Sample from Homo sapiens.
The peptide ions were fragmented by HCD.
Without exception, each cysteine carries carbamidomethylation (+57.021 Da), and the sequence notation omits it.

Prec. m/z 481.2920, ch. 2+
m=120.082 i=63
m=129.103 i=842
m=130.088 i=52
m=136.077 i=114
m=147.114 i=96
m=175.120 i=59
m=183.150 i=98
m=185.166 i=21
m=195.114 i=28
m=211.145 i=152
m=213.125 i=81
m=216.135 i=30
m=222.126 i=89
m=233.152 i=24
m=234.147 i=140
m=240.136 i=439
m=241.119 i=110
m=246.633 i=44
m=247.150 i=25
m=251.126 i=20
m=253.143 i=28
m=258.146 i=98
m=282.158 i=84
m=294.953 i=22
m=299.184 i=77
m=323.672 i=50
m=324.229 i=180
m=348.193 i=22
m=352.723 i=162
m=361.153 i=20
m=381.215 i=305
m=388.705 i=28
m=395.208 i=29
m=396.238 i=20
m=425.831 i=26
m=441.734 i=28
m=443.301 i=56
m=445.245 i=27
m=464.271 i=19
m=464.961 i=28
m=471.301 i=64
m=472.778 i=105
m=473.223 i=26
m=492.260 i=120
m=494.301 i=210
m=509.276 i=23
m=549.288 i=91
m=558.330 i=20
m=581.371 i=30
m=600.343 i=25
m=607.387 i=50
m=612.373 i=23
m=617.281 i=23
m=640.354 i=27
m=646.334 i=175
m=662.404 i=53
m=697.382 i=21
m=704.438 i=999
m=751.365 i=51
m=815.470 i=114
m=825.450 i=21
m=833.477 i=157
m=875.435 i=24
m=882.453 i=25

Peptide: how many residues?
Its length is 8 residues.

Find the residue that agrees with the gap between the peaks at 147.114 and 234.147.
The peaks are 87.033 apart, matching serine (S) with residue mass 87.032.

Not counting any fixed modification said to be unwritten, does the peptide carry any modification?
None to report.

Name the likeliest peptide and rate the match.
KEPIIFSK (99%)

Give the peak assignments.
147.11 y1
234.15 y2
381.22 y3
494.30 y4
607.39 y5
704.44 y6
352.72 y6^2+
833.48 y7
258.15 b2
581.37 b5
815.47 b7
129.10 y1-18
130.09 y1-17
216.14 y2-18
240.14 b2-18
241.12 b2-17
472.78 precursor-17^2+
183.15 int PI-28
211.15 int PI
324.23 int PII
348.19 int IFS
471.30 int PIIF
558.33 int PIIFS
120.08 immonium F

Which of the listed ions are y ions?
y1, y2, y3, y4, y5, y6 and y7.

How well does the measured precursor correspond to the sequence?
m/z (calc) = 481.2895; error = +5.2 ppm.